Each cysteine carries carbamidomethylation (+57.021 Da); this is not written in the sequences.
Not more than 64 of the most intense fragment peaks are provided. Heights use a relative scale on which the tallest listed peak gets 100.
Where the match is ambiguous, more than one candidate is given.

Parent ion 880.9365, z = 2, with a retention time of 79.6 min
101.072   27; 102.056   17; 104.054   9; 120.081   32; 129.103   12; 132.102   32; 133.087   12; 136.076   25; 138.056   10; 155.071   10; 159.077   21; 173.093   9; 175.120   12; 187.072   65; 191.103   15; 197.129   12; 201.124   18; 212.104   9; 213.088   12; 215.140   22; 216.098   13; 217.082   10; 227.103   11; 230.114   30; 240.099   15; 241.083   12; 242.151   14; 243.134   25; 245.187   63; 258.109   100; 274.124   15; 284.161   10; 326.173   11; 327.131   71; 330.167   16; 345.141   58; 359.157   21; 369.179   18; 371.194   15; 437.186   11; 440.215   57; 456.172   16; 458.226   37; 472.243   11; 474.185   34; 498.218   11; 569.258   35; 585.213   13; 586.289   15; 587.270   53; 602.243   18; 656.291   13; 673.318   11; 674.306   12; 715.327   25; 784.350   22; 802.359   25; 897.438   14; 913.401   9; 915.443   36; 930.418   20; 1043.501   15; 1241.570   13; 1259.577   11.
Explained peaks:
- Q immonium, 101.072
- E immonium, 102.056
- y1, 132.102
- a2, 159.077
- b2, 187.072
- int(SL), 201.124
- int(LE-CO), 215.140
- int(SQ), 216.098
- int(ES), 217.082
- a3, 230.114
- b3-H2O, 240.099
- int(QL), 242.151
- int(LE), 243.134
- y2, 245.187
- b3, 258.109
- b4-H2O, 327.131
- int(SLE), 330.167
- b4, 345.141
- int(TQE), 359.157
- int(QEL), 371.194
- b5-H2O, 440.215
- b5, 458.226
- int(TQEL), 472.243
- int(DTQE), 474.185
- b6-H2O, 569.258
- b6, 587.270
- b7-H2O, 656.291
- b7, 674.306
- b8-H2O, 784.350
- b8, 802.359
- b9-H2O, 897.438
- b9, 915.443
- b10, 1043.501
- b12-H2O, 1241.570
- b12, 1259.577
Proposed sequence: DAASLESQLQDTQELL
Match probability: 99%
Modified residues: none | Chemical formula: C73H121N19O31 | Theoretical neutral mass: 1759.8476 Da | Precursor error: +6.2 ppm | Backbone bonds with an ion: 12 of 15 | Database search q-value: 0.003 | Protein match: Myosin-10 (MYH10, P35580) | Termini: one end was not made by the enzyme

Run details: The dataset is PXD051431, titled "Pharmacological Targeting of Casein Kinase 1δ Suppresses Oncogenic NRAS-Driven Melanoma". The origin of the sample is Homo sapiens. Experimental condition: strain: SK-MEL-103; material: cells; treatment: bait: FLAG-S-NRAS Q61R; extract: tandem affinity purification (anti-FLAG then S-protein). Enzyme used for proteolysis: trypsin. Instrument: Q Exactive; fragmentation: HCD.